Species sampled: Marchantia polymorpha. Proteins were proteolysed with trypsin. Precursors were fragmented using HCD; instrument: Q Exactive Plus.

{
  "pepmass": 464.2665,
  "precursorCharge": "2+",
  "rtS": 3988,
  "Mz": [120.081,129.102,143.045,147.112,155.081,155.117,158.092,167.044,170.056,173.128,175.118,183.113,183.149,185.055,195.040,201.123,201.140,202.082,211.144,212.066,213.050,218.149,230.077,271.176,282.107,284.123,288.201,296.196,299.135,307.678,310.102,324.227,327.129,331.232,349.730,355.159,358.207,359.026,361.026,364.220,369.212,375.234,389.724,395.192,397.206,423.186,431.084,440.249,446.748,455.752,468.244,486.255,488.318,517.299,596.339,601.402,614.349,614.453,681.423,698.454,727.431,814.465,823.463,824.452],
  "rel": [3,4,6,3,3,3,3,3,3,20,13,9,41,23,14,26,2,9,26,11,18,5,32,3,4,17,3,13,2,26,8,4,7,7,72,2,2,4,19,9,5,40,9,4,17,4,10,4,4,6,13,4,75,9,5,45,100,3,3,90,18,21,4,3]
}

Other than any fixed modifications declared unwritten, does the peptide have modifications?
Modifications to report: none.

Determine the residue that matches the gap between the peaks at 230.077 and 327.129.
The gap comes to 97.052. The residue that fits is proline (P), residue mass 97.053.

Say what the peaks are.
698.45	y_6
488.32	y_4
349.73	y_6(2+)
601.40	y_5
183.15	int(PL-CO)
375.23	y_3
230.08	b_2
211.14	int(PL)
201.12	int(IS)
173.13	int(IS-CO)
213.05	b_2-NH3
175.12	y_1
212.07	b_2-H2O
202.08	a_2
183.11	int(IS-H2O)
310.10	b_3-NH3
327.13	b_3
455.75	prec-NH3(2+)
324.23	int(PLI)
423.19	b_4-NH3
288.20	y_2
158.09	y_1-NH3
271.18	y_2-NH3
681.42	y_6-NH3
299.14	a_3
358.21	y_3-NH3

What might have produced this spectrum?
{"DNPLISIR": "near certain, 99%"}

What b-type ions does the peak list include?
b2 and b3.

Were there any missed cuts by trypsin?
None.